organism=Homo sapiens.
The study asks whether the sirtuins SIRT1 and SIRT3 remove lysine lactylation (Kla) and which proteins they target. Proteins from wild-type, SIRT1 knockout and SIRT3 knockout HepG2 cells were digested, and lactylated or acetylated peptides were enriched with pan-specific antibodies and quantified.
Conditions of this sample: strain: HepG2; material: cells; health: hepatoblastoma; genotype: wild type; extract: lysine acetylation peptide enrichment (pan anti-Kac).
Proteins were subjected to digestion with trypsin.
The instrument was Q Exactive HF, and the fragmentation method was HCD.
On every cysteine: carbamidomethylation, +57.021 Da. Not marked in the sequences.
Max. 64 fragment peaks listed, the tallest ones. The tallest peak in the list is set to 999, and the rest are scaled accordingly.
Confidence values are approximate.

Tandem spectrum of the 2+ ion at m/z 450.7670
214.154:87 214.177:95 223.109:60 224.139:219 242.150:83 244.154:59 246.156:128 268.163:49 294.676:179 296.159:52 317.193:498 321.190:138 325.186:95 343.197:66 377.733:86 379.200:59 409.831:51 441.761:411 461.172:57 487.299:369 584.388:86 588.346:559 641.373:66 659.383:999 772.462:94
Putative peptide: QLATK(ac)AAR [0.99]
PTMs: acetylation on K5
Elemental formula: C38H69N13O12
Matched intensity: 90%
Cleavages seen: 6 of 7
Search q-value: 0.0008
Residues whose order the peaks leave open: A7-R8
Peaks accounted for: 214.154 [a2], 224.139 [b2-H2O], 242.150 [b2], 244.154 [y4^2], 246.156 [y2], 294.676 [y5^2], 296.159 [b3-NH3], 317.193 [y3], 321.190 [y6-H2O^2], 325.186 [ATK(ac)-H2O internal], 343.197 [ATK(ac) internal], 377.733 [y7-H2O^2], 441.761 [parent-H2O^2], 487.299 [y4], 588.346 [y5], 641.373 [y6-H2O], 659.383 [y6], 772.462 [y7]